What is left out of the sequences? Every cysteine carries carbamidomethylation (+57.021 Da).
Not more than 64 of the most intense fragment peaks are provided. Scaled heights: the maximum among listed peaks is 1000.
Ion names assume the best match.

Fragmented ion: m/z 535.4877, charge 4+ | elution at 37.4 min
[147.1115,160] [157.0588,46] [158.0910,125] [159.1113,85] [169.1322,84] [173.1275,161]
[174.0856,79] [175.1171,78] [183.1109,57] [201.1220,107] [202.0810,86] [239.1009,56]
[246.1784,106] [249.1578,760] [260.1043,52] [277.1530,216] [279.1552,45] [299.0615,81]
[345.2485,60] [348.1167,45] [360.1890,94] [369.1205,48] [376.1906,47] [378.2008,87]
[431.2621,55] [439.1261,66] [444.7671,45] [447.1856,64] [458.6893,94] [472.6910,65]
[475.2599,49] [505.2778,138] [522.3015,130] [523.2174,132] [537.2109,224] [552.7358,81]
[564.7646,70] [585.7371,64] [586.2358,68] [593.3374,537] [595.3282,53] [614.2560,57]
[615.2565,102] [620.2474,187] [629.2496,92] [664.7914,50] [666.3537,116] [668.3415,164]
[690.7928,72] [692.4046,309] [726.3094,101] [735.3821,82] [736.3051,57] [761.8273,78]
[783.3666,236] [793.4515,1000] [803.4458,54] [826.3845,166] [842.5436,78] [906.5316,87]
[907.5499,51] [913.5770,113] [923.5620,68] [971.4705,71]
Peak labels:
y1: 147.1115
y2: 246.1784
y3: 345.2485
y3++: 173.1275
y4: 505.2778
y5: 668.3415
y6: 783.3666
y11++: 690.7928
y12++: 726.3094
y13++: 761.8273
b2: 202.0810
a2: 174.0856
Interpretation: NSVTGGTAAFEPSVDYCVVK + a calcium ion in place of two protons (+37.947 Da) (site open) 90%
Protein match: Multifunctional protein CAD (CAD, P27708)
Protein's organism: Homo sapiens

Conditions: Taxonomy: Homo sapiens. Digested with trypsin. Fragmentation: HCD; instrument: Q Exactive.